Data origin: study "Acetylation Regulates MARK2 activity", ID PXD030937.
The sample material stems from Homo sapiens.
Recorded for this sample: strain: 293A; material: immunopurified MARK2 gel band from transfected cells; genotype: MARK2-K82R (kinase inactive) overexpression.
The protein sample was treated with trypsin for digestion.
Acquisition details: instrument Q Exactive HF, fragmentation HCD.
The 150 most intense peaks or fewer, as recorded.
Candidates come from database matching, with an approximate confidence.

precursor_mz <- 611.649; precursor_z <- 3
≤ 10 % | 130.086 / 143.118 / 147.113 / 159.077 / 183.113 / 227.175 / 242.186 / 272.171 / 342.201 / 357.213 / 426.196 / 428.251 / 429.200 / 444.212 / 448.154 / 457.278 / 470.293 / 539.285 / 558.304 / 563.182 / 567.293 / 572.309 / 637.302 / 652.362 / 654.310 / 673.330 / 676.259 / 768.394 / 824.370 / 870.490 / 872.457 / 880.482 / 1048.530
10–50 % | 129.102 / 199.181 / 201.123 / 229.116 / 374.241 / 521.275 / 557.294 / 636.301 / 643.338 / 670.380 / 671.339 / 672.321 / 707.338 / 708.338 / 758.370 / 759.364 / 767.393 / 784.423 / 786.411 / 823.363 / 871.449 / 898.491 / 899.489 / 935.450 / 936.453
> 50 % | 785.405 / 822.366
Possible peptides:
1) DLKAEN[Deamidated]LLLDADM[Oxidation]NIK (98%)
Modifications: deamidation on N6 and oxidation on M13
Calculated monoisotopic mass: 1831.9237 Da
Intensity explained: 88%
Cleavages seen: 13 of 15
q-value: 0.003
Peak labels: 147.113 y1, 374.241 y3, 521.275 y4, 636.301 y5, 707.338 y6, 822.366 y7, 935.450 y8, 1048.530 y9, 229.116 b2, 357.213 b3, 428.251 b4, 557.294 b5, 672.321 b6, 785.405 b7, 898.491 b8, 129.102 y1-H2O, 130.086 y1-NH3, 242.186 y2-H2O, 457.278 y4-CH4SO, 643.338 y6-CH4SO, 758.370 y7-CH4SO, 871.449 y8-CH4SO, 572.309 y10-H2O++, 539.285 b5-H2O, 654.310 b6-H2O, 767.393 b7-H2O, 880.482 b8-H2O, 201.123 a2, 870.490 a8, 199.181 internal LL-CO, 227.175 internal LL, 342.201 internal N[Deamidated]LL, 429.200 internal AEN[Deamidated]L, 444.212 internal KAEN[Deamidated], 448.154 internal ADM[Oxidation]N, 637.302 y5 isotope, 673.330 b6 isotope, 708.338 y6 isotope, 768.394 b7-H2O isotope, 786.411 b7 isotope, 823.363 y7 isotope, 824.370 y7 2nd isotope, 872.457 y8-CH4SO isotope, 899.489 b8 isotope, 936.453 y8 isotope